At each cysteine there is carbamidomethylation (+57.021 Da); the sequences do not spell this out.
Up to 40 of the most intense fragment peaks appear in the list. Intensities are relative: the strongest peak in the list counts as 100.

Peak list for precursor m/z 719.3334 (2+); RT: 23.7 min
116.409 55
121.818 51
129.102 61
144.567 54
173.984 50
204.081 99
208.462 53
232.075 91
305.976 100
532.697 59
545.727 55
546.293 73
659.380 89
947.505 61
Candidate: CASGDKCIGVTNR (strong, 90%)
Modified residues: only the fixed ones
Calculated mass: 1436.6500 Da
Precursor error: +1.5 ppm
Share of listed intensity explained: 43%
Backbone bonds with an ion: 4 of 12
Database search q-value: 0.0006
Protein match: Low-density lipoprotein receptor-related protein 2 (LRP2, P98164)
Residues: 1194-1206
Observed mass: 1436.652 Da
Residues whose order the peaks leave open: C1-A2, S3-D5, K6-C7, G9-R13
Labelled peaks: 546.293 y5, 659.380 y6, 947.505 y8, 232.075 b2, 204.081 a2

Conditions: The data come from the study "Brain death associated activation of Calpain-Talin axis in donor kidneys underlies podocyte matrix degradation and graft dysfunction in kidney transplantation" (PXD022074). The origin of the sample is Homo sapiens. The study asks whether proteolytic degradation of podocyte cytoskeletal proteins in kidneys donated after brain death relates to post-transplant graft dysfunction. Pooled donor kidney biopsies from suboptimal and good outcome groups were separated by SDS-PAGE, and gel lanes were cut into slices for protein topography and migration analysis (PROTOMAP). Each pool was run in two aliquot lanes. Sample details: run type: fraction series; material: kidney cortex biopsy, pooled; fraction: gel slice 03. Cleaved with trypsin. Tandem mass spectra were obtained on Q Exactive HF.